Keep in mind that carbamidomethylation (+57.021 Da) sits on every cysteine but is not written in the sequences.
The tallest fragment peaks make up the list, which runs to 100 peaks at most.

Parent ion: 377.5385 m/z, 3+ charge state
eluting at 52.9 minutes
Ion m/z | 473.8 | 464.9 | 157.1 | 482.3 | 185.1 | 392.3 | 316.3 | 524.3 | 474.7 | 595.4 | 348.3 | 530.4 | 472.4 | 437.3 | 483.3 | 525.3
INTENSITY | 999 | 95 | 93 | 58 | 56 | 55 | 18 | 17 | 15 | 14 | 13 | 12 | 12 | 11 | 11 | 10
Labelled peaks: y4 = 482.3; y5 +I = 595.4; y7++ +GM = 392.3; y8++ +Y = 473.8; b2 +AI = 185.1; y8-H2O++ = 464.9; a2 = 157.1; y4 13C = 483.3
Top hit: AIYGMIPHTK (very high, 99%)
Modified residues: none; Chemical formula: C52H83N13O13S; Calculated monoisotopic mass: 1129.5954 Da; Mass error: -1.5 ppm; Cleavages seen: 4 of 9; From protein: Large ribosomal subunit protein uL13 (rplM, Q5ZZN5); Species: Mesomycoplasma hyopneumoniae; Measured neutral mass: 1129.594 Da; Order not fixed by the main ion series: A1-I2, G4-M5, P7-K10

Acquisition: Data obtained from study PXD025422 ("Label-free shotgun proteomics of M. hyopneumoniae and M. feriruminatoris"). Organisms in this study: Mesomycoplasma hyopneumoniae 232 and Mycoplasma feriruminatoris. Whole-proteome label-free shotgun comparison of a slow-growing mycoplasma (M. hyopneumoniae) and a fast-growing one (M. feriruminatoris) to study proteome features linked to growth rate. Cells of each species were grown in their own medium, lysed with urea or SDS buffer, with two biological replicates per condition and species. Experimental condition: strain: 232; material: cells; medium: Hayflick medium without glucose with 0.5% sodium pyruvate; time: 48 h growth. The proteins underwent trypsin digestion. Spectra were recorded on LTQ Orbitrap Velos using CID fragmentation. Fragment m/z values are accurate only to about 0.5.